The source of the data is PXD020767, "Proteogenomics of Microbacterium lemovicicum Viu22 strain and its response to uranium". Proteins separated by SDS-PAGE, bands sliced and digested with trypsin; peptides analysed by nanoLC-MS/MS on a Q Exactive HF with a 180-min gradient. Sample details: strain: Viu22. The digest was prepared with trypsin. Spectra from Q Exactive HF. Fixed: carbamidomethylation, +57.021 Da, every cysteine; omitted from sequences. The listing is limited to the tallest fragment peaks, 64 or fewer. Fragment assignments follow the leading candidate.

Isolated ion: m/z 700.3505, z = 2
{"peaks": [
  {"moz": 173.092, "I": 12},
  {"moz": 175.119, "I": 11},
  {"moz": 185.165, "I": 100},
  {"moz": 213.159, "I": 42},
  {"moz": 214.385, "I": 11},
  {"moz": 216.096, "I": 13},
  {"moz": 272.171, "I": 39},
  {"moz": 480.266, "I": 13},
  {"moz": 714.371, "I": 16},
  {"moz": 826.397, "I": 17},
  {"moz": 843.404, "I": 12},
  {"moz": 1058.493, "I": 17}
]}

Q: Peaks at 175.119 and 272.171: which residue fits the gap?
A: The residue matching the gap of 97.052 is proline (P), residue mass 97.053.

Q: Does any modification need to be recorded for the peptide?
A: No reportable modification.

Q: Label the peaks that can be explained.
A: {"175.119": "y1 +R", "272.171": "y2 +P", "480.266": "y4 +AH", "714.371": "y6 +AY", "843.404": "y7 +E", "1058.493": "y9 +SQ", "213.159": "b2 +LV", "185.165": "a2", "216.096": "SQ internal"}

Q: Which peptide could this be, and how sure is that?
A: LVESQEAYAHPR
Reliability: 99%
Alternatives: none found

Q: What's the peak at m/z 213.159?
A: The signal at m/z 213.159 corresponds to b2, namely the first 2 residues (LV), charge 1+.

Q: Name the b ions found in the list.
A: b2.

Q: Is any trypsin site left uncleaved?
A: Missed sites: 0.